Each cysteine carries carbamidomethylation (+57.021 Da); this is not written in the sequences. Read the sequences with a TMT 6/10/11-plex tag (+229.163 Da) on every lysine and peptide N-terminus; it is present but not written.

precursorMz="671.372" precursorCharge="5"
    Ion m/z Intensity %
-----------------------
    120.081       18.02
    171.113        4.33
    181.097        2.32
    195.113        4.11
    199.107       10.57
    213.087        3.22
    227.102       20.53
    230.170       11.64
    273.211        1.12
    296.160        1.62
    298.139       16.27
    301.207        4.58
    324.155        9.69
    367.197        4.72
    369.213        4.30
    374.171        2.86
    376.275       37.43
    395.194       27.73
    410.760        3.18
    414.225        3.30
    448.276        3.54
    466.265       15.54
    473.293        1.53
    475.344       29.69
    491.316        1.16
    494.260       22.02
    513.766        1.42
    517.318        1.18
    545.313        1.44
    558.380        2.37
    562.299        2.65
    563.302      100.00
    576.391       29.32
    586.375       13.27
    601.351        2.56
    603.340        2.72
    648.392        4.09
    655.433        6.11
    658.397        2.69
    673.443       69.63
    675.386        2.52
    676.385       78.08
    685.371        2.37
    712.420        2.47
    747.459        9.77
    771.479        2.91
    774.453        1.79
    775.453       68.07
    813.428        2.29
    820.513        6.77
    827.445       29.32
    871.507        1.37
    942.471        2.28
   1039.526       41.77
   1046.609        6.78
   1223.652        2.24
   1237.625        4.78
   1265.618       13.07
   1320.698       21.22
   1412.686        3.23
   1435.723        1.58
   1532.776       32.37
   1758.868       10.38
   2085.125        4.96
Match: AFDLVPPEAVPEQKDPDPEFPTVK - 0.99
Chemical formula: C147[13C]12H245N30[15N]3O45 | Calculated monoisotopic mass: 3351.8211 Da | Matched intensity: 77% | Taxon: Homo sapiens
Peak annotations: 563.302 = b3 | 676.385 = b4 | 673.443 = y4 | 775.453 = b5 | 376.275 = y1 | 475.344 = y2 | 576.391 = y3 | 827.445 = internal PEQKD | 395.194 = internal PPEA | 494.260 = internal PPEAV | 227.102 = internal PE | 120.081 = imm. F | 298.139 = internal PEA | 230.170 = intact tag | 199.107 = internal PT | 747.459 = a5 | 324.155 = internal PPE | 1046.609 = y7 | 820.513 = y5 | 655.433 = y4-H2O | 2085.125 = y14 | 301.207 = b1 | 171.113 = internal AV | 195.113 = internal PP | 648.392 = a4 | 448.276 = b2 | 213.087 = internal DP | 410.760 = y5²⁺ | 374.171 = internal PEF | 601.351 = internal QKD | 712.420 = internal PEQK | 685.371 = internal KDPD | 558.380 = y3-H2O | 181.097 = internal PT-H2O | 473.293 = internal KD | 273.211 = a1

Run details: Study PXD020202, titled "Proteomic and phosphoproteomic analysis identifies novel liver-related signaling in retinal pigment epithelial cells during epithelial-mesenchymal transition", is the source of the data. Sample species: Homo sapiens. Sample details: strain: hiPSC-derived retinal pigment epithelium (from IMR-90 fibroblast iPSCs); material: cells. Cleavage enzyme: trypsin. MS used: Q Exactive. These are deconvoluted peaks, so an ion of higher charge, the precursor included, can appear at its 1+ m/z.